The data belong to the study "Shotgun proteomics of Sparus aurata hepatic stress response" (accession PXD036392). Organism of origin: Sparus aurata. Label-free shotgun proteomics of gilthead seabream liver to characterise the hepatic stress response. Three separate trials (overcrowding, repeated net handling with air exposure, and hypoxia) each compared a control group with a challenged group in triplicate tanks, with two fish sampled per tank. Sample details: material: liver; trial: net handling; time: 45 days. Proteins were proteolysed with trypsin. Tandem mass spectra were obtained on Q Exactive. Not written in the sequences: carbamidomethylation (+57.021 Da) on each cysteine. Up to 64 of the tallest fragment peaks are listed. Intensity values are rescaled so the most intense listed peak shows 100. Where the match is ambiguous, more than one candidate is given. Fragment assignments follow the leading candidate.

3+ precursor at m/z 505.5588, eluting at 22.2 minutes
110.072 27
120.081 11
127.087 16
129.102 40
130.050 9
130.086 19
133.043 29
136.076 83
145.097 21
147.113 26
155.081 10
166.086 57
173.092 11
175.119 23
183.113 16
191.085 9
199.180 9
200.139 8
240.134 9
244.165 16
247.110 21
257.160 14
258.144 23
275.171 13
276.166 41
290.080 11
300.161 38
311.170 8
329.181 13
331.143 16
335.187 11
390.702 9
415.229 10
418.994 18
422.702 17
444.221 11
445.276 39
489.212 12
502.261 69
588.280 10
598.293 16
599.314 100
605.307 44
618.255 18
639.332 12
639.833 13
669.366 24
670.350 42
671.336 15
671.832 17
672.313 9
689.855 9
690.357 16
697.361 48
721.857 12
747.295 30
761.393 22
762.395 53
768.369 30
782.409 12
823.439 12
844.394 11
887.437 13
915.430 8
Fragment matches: y1 +K 147.113, y2 +Q 275.171, y4 +GL 445.276, y5 +C 605.307, y6 +Y 768.369, b2 +KA 200.139, b3 +E 329.181, b4 +C 489.212, b5 +E 618.255, b6 +E 747.295, y1-H2O 129.102, y1-NH3 130.086, y2-H2O 257.160, y2-NH3 258.144, y5-NH3 588.280, b2-NH3 183.113, b3-H2O 311.170, CGL internal 331.143, imm C(cam) 133.043, imm Y 136.076
Ranked matches:
* KAECEEYCGLQK: 0.99
Modifications: only the fixed ones | Monoisotopic mass: 1513.6541 Da | Mass error: +0.3 ppm | Cleavages seen: 9 of 11 | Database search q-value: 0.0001 | Source protein: Protein AMBP (LOC115593154, A0A671WGZ9) | Neutral mass: 1513.655 Da
Probable second peptide in the scan: ATDRPGVM[+15.9949]APPETR/3 at m/z 505.25, with b2 173.092, y1 175.119, y2 276.166, b4 444.221, y4 502.261, b6 598.293, y5 599.314, y6 670.350, b7 697.361, b8 844.394, b9 915.430